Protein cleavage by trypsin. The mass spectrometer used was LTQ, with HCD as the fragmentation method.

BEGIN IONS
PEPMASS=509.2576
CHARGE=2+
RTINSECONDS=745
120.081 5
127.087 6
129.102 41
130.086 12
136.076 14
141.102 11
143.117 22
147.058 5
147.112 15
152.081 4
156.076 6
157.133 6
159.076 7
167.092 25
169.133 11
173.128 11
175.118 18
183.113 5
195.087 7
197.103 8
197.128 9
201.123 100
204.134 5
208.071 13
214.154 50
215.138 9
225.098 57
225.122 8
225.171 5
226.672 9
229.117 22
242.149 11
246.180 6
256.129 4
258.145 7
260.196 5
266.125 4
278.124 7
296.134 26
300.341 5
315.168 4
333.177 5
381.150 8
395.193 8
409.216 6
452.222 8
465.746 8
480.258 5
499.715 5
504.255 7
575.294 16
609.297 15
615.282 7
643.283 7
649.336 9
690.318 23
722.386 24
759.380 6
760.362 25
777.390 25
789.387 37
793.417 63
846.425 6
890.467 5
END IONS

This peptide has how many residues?
9 amino acid residues.

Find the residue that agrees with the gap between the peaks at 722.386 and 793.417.
Observed 71.031, residue mass 71.037, matched to alanine (A).

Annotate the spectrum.
y1 +R = 175.118; y4 +AFS = 480.258; y6 +IE = 722.386; y7 +A = 793.417; y8(2+) +H = 465.746; b2 +SH = 225.098; b3 +A = 296.134; b4 +I = 409.216; b6 +EA = 609.297; b3-H2O = 278.124; a2 = 197.103; imm. F = 120.081

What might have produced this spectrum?
1) SHAIEAFSR | 99%